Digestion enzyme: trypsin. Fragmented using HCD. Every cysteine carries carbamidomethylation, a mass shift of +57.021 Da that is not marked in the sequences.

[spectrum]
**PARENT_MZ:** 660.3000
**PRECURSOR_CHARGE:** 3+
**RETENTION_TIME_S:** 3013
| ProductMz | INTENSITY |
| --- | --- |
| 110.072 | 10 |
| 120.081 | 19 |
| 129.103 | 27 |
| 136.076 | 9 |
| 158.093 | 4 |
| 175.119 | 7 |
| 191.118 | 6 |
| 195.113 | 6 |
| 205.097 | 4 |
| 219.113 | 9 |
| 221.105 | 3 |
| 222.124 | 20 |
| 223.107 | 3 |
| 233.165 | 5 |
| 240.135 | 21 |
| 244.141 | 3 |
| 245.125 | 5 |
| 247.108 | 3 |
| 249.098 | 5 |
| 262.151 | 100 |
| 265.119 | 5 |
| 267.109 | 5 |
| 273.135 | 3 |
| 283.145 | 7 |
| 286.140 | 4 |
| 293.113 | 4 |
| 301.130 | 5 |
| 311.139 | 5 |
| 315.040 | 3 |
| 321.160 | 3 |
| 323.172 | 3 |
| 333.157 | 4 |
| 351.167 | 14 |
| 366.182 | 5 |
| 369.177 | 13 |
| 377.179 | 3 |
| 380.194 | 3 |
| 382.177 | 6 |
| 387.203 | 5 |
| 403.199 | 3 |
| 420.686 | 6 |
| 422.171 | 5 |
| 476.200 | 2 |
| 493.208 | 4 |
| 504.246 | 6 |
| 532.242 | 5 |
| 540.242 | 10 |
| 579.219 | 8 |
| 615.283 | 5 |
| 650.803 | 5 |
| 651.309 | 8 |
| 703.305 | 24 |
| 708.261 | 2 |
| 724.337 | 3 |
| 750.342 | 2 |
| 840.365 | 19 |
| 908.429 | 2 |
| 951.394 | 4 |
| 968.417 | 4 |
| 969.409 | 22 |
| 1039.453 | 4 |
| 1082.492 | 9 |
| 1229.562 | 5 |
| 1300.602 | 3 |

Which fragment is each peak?
imm(H) 110.07, imm(F) 120.08, imm(Y) 136.08, y1-NH3 158.09, y1 175.12, internal FA-CO 191.12, internal FA 219.11, b2-H2O 222.12, b2-NH3 223.11, b2 240.14, y2-H2O 244.14, y2-NH3 245.13, internal EH-H2O 249.10, y2 262.15, internal EY-CO 265.12, internal EH 267.11, internal HY-CO 273.14, internal YF-CO 283.15, internal EY 293.11, internal HY 301.13, internal YF 311.14, b3-H2O 351.17, internal FAF 366.18, b3 369.18, y3 377.18, internal IEH 380.19, internal YFA 382.18, y6++ 420.69, y7-H2O++ 476.20, a4 504.25, b4 532.24, y4 540.24, internal HYYD 579.22, y9++ 615.28, y10++ 650.80, y5 703.31, y11++ 724.34, b6 750.34, y6 840.37, y7-H2O 951.39, y7 969.41, y8 1082.49, y9 1229.56, y10 1300.60

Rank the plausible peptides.
(pyro)-QKEYFAFIEHYYDSR
ID confidence: 90%

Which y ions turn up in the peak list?
y1, y2, y3, y4, y5, y6, y7, y8, y9, y10 and y11.

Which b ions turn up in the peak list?
b2, b3, b4 and b6.

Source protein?
TBC1 domain family member 22A (TBC1D22A, Q8WUA7), residues 254 to 268.

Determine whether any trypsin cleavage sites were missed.
The chain stayed uncut after K2, which makes 1.